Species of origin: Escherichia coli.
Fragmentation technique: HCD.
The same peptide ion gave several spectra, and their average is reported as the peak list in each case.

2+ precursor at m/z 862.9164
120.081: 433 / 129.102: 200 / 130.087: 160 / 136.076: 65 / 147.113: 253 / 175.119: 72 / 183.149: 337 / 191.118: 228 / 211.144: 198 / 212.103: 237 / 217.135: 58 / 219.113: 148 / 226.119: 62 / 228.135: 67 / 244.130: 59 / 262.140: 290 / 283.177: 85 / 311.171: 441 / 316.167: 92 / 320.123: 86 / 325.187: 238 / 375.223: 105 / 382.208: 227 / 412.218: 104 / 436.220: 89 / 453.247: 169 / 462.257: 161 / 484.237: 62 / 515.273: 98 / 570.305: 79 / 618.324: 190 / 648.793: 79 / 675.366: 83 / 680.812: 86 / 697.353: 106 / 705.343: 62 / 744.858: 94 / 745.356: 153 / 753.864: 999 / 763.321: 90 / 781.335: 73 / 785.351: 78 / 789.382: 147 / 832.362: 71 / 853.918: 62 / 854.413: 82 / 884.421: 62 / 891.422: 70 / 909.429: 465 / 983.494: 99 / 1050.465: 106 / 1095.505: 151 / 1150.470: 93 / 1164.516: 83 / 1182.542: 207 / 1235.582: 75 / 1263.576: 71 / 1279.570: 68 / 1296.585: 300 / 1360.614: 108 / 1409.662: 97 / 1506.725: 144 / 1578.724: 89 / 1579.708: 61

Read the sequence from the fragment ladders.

The precursor has m/z 862.9164 and charge 2+, which gives a neutral mass of 1723.818 Da.

Starting from water plus a proton (19.018), the y series reads from the C-terminus:
y1 147.113: +128.095 = K
y2 262.140: +115.027 = D
y3 375.223: +113.083 = L/I
y4 462.257: +87.034 = S
y6 675.366: +213.109 = a mass that would fit G + R, or N + V
y8 909.429: +234.063 = a mass that would fit C + M, or M(+15.99) + S
y9 1095.505: +186.076 = W
y10 1182.542: +87.037 = S
y11 1296.585: +114.043 = N
y12 1409.662: +113.077 = L/I
y13 1506.725: +97.063 = P
Intact peptide (MH+) less the final y ion: 218.10 = a mass that would fit A + F

Beginning at a proton (1.007), read the b ions from the N-terminus:
b2 219.113: +218.106 = a mass that would fit A + F
b3 316.167: +97.054 = P
b(n) 1050.465: +734.298 = a gap (residues unknown)
b(n) 1164.516: +114.051 = N
b(n) 1263.576: +99.060 = V
b(n) 1578.724: +315.148 = a gap (residues unknown)
Last b -> MH+ - H2O (whole peptide): 128.09 = K

From these steps alone: [218.106 Da]PLNSW[234.063 Da]NVSLDK. L = Leu or Ile.

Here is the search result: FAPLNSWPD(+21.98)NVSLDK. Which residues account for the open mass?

218.106 Da is FA, whose residues add up to 218.106.
234.063 Da is PD(+21.98), whose residues add up to 234.062.
Its calculated mass is 1723.818 Da, and the precursor gives 1723.818.

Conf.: 99%
Fragment annotation: 120.08: F immonium, 129.10: y1-H2O, 130.09: y1-NH3, 147.11: y1, 183.15: int PL-CO, 191.12: a2, 211.14: int PL, 219.11: b2, 228.14: int LN, 244.13: y2-H2O, 262.14: y2, 316.17: b3, 325.19: int PLN, 375.22: y3, 412.22: int PLNS, 462.26: y4, 648.79: y11++, 675.37: y6, 705.34: y12++, 744.86: y13-H2O++, 745.36: y13-NH3++, 753.86: y13++, 789.38: y14++, 853.92: p-H2O++, 854.41: p-H2O++ isotope, 891.42: y8-H2O, 909.43: y8, 1050.47: b9, 1095.51: y9, 1164.52: b10, 1182.54: y10, 1235.58: a11, 1263.58: b11, 1296.59: y11, 1409.66: y12, 1506.73: y13, 1578.72: b14, 1579.71: b14 isotope